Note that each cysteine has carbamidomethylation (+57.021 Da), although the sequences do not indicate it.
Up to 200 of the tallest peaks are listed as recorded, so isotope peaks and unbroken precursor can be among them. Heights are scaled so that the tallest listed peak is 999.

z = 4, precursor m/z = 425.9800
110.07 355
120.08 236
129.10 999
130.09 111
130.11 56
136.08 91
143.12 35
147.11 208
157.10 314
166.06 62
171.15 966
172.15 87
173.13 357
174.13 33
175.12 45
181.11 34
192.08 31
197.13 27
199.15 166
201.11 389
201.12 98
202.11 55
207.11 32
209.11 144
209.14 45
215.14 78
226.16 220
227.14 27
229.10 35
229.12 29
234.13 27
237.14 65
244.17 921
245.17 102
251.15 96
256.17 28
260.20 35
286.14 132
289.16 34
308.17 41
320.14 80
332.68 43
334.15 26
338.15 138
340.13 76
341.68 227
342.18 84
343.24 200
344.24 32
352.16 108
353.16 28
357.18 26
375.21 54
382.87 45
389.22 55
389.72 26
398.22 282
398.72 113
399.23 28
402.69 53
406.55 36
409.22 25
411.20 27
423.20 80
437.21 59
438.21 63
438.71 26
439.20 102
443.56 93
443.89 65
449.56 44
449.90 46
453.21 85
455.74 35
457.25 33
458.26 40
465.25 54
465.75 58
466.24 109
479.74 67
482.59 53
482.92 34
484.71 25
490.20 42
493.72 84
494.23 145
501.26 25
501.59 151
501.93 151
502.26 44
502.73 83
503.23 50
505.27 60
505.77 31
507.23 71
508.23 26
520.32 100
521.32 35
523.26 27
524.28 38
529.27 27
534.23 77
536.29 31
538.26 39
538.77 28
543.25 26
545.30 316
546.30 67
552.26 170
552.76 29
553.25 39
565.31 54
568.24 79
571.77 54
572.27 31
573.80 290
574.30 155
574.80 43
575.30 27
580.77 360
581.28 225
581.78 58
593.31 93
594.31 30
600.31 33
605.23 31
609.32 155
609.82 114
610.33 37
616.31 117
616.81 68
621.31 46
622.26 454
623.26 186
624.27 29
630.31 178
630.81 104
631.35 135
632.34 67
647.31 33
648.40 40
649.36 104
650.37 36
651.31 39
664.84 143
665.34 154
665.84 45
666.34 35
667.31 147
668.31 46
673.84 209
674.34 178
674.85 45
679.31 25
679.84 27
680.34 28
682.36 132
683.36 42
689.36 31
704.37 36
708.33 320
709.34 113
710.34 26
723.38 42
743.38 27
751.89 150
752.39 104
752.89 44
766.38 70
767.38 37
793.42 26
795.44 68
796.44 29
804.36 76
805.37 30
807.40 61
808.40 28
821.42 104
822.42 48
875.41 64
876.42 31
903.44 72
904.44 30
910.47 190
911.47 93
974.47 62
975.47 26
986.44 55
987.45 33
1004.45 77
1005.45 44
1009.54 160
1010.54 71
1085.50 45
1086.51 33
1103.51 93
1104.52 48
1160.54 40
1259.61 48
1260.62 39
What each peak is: y1 +K 147.11 | y2 +P 244.17 | y3 +V 343.24 | y4 +D 458.26 | y5 +S 545.30 | y6 +H 682.36 | y6++ 341.68 | y7 +I 795.44 | y7++ 398.22 | y8 +D 910.47 | y8++ 455.74 | y9 +V 1009.54 | y9++ 505.27 | y10++ +H 573.80 | y10+++ 382.87 | y11++ +A 609.32 | y11+++ 406.55 | y12++ +E 673.84 | y12+++ 449.56 | y13++ +V 723.38 | y13+++ 482.59 | y14++ +G 751.89 | y14+++ 501.59 | b2 +VV 199.15 | b3 +G 256.17 | b13++ 679.84 | y1-H2O 129.10 | y1-NH3 130.09 | y2-H2O 226.16 | y2-NH3 227.14 | y6-NH3 665.34 | y6-H2O++ 332.68 | y7-H2O++ 389.22 | y11-H2O++ 600.31 | y12-H2O++ 664.84 | y14-NH3++ 743.38 | a2 171.15 | VG internal 157.10 | AH-CO internal 181.11 | VP internal 197.13 | VE-CO internal 201.12 | AH internal 209.11 | HV-CO internal 209.14 | VE internal 229.12 | HV internal 237.14 | IH internal 251.15 | GVE internal 286.14 | AHV internal 308.17 | EAH-H2O internal 320.14 | EAH internal 338.15 | HSD internal 340.13 | HVD internal 352.16 | GVEA internal 357.18 | AHVD internal 423.20 | HSDV internal 439.20 | DIHS internal 453.21 | HVDI internal 465.25 | immonium H 110.07 | y1-H2O iso1 130.11 | a2 iso1 172.15 | y2 iso1 245.17 | y6++ iso1 342.18 | y3 iso1 344.24 | HVD internal iso1 353.16 | y7-H2O++ iso1 389.72 | y7++ iso1 398.72 | y7++ iso2 399.23 | y12+++ iso1 449.90 | y13+++ iso1 482.92 | y14+++ iso1 501.93 | y14+++ iso2 502.26 | y9++ iso1 505.77 | y5 iso1 546.30 | y10++ iso1 574.30 | y10++ iso2 574.80 | y10++ iso3 575.30 | y11++ iso1 609.82 | y6-NH3 iso1 666.34 | y12++ iso1 674.34 | y12++ iso2 674.85 | b13++ iso1 680.34 | y6 iso1 683.36 | y14++ iso1 752.39 | y14++ iso2 752.89 | y7 iso1 796.44 | y8 iso1 911.47 | y9 iso1 1010.54
Likeliest peptide: VVGVEAHVDIHSDVPK (99%)
Molecular formula: C75H121N21O24; Error: +0.9 ppm; Matched intensity: 57%; Protein match: Protein-arginine deiminase type-1 (PADI1, Q9ULC6); Position in protein: 20-35; Observed mass: 1699.891 Da

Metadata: Sample species: Homo sapiens. Peptides were fragmented with HCD.